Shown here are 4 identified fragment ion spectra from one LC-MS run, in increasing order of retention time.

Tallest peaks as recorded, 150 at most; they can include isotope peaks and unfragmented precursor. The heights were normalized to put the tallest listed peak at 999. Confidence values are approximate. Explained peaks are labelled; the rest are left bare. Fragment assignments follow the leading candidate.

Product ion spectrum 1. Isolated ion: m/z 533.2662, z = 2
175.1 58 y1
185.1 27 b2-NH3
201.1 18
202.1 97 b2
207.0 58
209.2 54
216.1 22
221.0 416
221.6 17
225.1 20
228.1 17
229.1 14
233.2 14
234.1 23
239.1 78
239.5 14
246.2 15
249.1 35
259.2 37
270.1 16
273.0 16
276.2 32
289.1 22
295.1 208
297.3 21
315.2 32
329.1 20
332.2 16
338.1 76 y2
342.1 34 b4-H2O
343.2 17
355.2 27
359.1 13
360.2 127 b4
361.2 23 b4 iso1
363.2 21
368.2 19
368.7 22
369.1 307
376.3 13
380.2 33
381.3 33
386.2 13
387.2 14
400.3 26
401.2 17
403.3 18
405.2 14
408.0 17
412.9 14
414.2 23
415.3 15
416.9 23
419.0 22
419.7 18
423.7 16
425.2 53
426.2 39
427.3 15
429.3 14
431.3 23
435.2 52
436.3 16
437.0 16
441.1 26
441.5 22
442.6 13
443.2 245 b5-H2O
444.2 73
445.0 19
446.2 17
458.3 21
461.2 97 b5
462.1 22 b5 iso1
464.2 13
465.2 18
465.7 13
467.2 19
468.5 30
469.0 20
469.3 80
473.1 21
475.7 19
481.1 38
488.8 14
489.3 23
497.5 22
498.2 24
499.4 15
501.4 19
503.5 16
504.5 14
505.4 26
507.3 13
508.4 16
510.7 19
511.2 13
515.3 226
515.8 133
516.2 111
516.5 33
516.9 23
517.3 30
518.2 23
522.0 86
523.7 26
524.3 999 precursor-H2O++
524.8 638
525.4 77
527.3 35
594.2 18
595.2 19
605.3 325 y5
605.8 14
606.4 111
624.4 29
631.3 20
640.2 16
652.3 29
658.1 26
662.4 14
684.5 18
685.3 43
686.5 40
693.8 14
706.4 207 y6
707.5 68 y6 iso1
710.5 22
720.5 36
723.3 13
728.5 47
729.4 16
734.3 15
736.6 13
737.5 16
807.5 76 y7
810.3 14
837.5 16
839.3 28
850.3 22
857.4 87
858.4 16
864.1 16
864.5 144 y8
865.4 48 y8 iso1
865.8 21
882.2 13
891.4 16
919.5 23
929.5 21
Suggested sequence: NSGTTPAVYR, 99%
Calculated monoisotopic mass: 1064.5251 Da
Precursor error: -6.8 ppm
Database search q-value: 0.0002

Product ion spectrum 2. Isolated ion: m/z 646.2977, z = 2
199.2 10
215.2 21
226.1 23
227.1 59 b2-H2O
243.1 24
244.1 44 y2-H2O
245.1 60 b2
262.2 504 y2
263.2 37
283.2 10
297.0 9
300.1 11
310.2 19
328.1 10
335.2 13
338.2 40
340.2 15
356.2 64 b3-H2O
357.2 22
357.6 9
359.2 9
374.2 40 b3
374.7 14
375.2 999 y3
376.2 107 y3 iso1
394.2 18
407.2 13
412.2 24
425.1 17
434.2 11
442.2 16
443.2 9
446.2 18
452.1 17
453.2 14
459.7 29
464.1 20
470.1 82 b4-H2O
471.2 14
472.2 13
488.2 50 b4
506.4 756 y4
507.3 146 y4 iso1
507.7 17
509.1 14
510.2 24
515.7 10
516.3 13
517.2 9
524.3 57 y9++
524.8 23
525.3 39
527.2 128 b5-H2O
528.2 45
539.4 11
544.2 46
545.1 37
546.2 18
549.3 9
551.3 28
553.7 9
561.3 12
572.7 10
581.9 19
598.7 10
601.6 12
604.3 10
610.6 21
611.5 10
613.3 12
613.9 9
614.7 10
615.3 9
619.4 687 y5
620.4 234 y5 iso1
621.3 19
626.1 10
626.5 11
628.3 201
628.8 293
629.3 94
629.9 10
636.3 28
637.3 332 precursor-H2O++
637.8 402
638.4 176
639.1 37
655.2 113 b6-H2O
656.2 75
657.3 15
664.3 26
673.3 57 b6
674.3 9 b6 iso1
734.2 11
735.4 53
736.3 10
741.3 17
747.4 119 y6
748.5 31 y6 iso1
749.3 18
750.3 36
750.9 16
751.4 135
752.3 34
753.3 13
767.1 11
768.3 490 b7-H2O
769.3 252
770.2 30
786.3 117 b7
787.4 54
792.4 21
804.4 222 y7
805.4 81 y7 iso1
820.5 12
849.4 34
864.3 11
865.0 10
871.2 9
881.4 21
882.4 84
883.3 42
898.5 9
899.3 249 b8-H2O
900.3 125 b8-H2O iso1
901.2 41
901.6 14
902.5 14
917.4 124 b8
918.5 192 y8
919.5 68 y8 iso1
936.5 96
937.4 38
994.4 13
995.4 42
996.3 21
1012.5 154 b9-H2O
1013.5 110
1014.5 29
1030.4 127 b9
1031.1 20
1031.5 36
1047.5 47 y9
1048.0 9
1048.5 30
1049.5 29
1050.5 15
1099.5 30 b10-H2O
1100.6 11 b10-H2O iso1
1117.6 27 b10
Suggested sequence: EDENGQLMLSR, 99%
Calculated monoisotopic mass: 1290.5874 Da
Precursor error: -5.1 ppm
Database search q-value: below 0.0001

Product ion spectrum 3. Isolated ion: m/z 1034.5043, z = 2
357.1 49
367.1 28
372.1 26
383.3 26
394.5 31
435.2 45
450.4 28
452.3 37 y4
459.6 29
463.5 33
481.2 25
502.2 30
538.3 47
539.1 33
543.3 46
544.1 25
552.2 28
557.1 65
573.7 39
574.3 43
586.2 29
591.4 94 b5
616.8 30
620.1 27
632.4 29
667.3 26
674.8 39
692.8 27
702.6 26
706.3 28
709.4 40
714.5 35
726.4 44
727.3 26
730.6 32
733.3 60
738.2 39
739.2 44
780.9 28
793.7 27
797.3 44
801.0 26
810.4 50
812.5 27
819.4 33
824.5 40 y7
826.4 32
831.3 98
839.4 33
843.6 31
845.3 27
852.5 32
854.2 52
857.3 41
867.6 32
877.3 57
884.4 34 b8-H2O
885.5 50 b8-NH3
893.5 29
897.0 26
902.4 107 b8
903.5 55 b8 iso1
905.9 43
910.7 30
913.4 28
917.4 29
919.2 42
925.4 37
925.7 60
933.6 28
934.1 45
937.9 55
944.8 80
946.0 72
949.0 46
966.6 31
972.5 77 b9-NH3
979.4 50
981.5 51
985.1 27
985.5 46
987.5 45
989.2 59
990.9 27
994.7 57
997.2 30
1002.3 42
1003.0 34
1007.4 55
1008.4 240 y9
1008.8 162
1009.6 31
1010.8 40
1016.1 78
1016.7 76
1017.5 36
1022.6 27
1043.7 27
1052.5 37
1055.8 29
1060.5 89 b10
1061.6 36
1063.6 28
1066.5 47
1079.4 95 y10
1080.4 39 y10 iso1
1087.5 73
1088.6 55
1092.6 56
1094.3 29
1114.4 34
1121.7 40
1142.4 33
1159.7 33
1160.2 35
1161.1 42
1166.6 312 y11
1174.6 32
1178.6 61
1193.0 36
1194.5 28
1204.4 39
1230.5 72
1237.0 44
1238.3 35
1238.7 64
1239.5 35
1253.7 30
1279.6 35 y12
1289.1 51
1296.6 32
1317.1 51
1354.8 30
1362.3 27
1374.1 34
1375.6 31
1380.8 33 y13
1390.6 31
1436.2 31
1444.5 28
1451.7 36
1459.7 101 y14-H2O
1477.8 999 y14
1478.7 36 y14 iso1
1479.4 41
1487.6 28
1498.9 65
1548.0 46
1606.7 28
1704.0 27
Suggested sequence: YANNQPTLSAPSWSVSAFK, 99%
Calculated monoisotopic mass: 2067.0062 Da
Precursor error: -5.9 ppm
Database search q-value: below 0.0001

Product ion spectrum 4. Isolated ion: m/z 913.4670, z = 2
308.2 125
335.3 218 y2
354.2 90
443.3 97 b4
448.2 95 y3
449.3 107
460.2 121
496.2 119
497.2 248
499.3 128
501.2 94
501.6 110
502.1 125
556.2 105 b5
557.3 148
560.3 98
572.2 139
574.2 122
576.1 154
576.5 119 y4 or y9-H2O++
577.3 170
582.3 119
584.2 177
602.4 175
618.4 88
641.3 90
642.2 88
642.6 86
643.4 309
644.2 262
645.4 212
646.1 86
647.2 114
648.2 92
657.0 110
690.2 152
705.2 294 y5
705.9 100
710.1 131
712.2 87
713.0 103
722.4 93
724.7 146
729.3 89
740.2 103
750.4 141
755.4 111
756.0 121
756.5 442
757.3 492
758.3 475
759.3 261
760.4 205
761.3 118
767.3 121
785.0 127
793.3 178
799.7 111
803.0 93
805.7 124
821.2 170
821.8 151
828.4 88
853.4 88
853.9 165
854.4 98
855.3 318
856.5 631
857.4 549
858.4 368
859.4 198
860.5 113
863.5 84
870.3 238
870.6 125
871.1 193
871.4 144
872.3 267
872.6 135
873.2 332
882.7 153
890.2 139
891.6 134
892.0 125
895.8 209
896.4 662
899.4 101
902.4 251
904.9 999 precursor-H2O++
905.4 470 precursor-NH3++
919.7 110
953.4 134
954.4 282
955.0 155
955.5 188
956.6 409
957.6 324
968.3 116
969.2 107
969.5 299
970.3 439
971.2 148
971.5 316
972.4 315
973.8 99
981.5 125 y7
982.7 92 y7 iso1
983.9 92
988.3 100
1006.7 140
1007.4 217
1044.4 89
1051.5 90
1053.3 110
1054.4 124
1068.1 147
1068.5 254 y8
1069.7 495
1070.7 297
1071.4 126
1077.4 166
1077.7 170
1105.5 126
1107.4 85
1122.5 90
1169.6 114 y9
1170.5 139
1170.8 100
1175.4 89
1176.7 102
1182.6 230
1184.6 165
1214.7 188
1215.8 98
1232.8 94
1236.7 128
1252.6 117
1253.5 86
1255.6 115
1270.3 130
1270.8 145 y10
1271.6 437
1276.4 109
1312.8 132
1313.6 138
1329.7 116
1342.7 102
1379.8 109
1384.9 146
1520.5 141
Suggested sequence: ISELLTTSYLEQIC[Carbamidomethyl]R, 90%
Calculated monoisotopic mass: 1824.9292 Da
Precursor error: -5.3 ppm
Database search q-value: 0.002

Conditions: Sample organism: Prymnesium parvum. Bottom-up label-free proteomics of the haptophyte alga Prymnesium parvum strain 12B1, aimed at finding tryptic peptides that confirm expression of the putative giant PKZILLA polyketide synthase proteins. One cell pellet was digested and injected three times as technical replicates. The protease here was trypsin. MS instrument: Orbitrap Fusion | fragmentation: CID. MS2 resolution: low (0.5 m/z tolerance).